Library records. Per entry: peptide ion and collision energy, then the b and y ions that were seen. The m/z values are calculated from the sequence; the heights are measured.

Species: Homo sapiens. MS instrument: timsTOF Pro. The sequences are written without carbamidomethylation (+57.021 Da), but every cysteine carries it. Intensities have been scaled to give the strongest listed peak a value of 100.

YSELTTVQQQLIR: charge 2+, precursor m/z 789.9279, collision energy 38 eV
380.145; 79% b3
493.229; 29% b4
529.346; 68% y4
594.277; 43% b5
657.404; 51% y5
695.325; 48% b6
785.463; 93% y6
884.531; 100% y7
985.579; 28% y8
1086.627; 54% y9
1199.711; 35% y10

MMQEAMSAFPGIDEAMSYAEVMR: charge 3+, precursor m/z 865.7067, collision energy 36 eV
405.228; 63% y3
520.189; 81% b4
534.270; 53% y4
591.227; 100% b5
605.308; 32% y5
722.267; 89% b6
768.371; 27% y6
784.858; 99% y14^2
809.299; 47% b7
855.403; 83% y7
858.392; 46% y15^2
880.336; 46% b8
893.911; 75% y16^2
986.443; 25% y8
1027.405; 43% b9
1181.479; 30% b11
1186.523; 34% y10
1301.550; 29% y11
1471.656; 59% y13

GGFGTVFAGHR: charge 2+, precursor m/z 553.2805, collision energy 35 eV
312.178; 47% y2
369.199; 34% y3
440.236; 34% y4
587.305; 100% y5
686.373; 36% y6
787.421; 13% y7
844.442; 98% y8

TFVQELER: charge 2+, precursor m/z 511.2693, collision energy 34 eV
417.246; 39% y3
546.288; 70% y4
605.293; 58% b5
674.347; 72% y5
773.415; 100% y6
920.484; 23% y7

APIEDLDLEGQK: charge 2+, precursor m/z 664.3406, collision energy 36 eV
526.251; 59% b5
574.320; 52% y5
689.346; 100% y6
802.430; 20% y7
917.457; 24% y8
1046.500; 8% y9
1159.584; 14% y10

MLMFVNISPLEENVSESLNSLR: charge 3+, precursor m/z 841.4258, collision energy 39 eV
375.235; 41% y3
376.172; 73% b3
453.238; 19% y8^2
489.278; 100% y4
502.772; 56% y9^2
523.241; 66% b4
602.362; 54% y5
622.309; 54% b5
689.394; 82% y6
736.352; 50% b6
793.905; 70% y14^2
818.437; 48% y7
837.421; 67% y15^2
849.436; 86% b7
905.469; 62% y8
936.468; 50% b8
1004.537; 66% y9
1118.580; 38% y10
1376.665; 36% y12

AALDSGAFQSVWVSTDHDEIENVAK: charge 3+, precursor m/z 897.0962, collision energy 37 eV
256.166; 8% b3
431.261; 49% y4
458.225; 60% b5
515.246; 67% b6
527.762; 98% y9^2
586.283; 35% b7
679.315; 58% y12^2
733.352; 91% b8
861.410; 34% b9
871.423; 49% y15^2
914.939; 97% y16^2
978.969; 88% y17^2
1052.503; 64% y18^2
1088.021; 44% y19^2
1116.532; 100% y20^2
1130.014; 43% b21^2
1160.048; 62% y21^2
1217.562; 38% y22^2
1270.591; 34% y11
1309.622; 7% y24^2
1456.691; 43% y13

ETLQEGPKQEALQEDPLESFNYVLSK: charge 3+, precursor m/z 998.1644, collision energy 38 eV
347.229; 85% y3
472.240; 56% b4
601.283; 42% b5
648.845; 83% y11^2
662.841; 77% b12^2
723.404; 34% y6
726.870; 69% b13^2
791.391; 93% b14^2
848.905; 66% b15^2
953.973; 63% b17^2
957.504; 76% y8
1011.511; 100% b9
1018.495; 94% b18^2
1062.011; 77% b19^2
1086.547; 33% y9
1140.553; 63% b10
1199.631; 42% y10
1211.590; 54% b11
1296.683; 49% y11
1323.632; 58% b23^2
1324.674; 57% b12

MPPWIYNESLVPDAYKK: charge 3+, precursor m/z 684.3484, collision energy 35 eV
361.198; 61% y6^2
410.732; 46% y7^2
509.308; 54% y4
512.233; 40% b4
625.317; 50% b5
721.388; 100% y6
770.406; 16% y13^2
820.456; 37% y7
863.446; 59% y14^2
902.423; 7% b7
911.972; 62% y15^2
933.540; 46% y8
960.499; 58% y16^2
1031.466; 43% b8
1118.498; 77% b9
1149.615; 58% y10
1263.658; 40% y11

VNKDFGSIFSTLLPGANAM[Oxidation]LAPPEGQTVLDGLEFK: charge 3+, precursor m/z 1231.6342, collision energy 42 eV
294.181; 57% y2
423.224; 90% y3
593.329; 69% y5
765.396; 96% y14^2
920.509; 50% y8
1082.559; 100% b21^2
1136.070; 87% y22^2
1196.595; 57% b11
1309.679; 17% b12
1422.763; 69% b13

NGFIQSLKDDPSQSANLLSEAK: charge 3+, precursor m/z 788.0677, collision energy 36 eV
319.140; 100% b3
432.224; 27% b4
560.283; 44% b5
858.444; 35% y16^2
901.960; 56% y17^2
965.989; 54% y18^2
1003.521; 15% b9
1022.531; 64% y19^2
1096.066; 33% y20^2
1118.548; 35% b10

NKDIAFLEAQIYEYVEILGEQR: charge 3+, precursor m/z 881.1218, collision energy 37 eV
303.178; 14% y2
358.172; 20% b3
432.220; 22% y3
466.248; 36% b8^2
471.256; 21% b4
472.264; 30% y8^2
489.242; 100% y4
501.766; 27% b9^2
542.293; 27% b5
553.796; 29% y9^2
565.796; 24% b10^2
602.326; 44% y5
618.317; 10% y10^2
622.338; 28% b11^2
689.362; 27% b6
699.849; 32% y11^2
703.869; 22% b12^2
715.410; 51% y6
768.391; 22% b13^2
802.446; 30% b7
844.452; 64% y7
849.922; 26% b14^2
899.457; 19% b15^2
931.488; 6% b8
943.521; 44% y8
963.978; 21% b16^2
977.002; 13% y16^2
1002.525; 34% b9
1020.520; 15% b17^2
1050.536; 22% y17^2
1077.062; 26% b18^2
1106.584; 16% y9
1130.584; 17% b10
1234.123; 12% b21^2
1235.627; 22% y10
1243.668; 22% b11
1398.690; 25% y11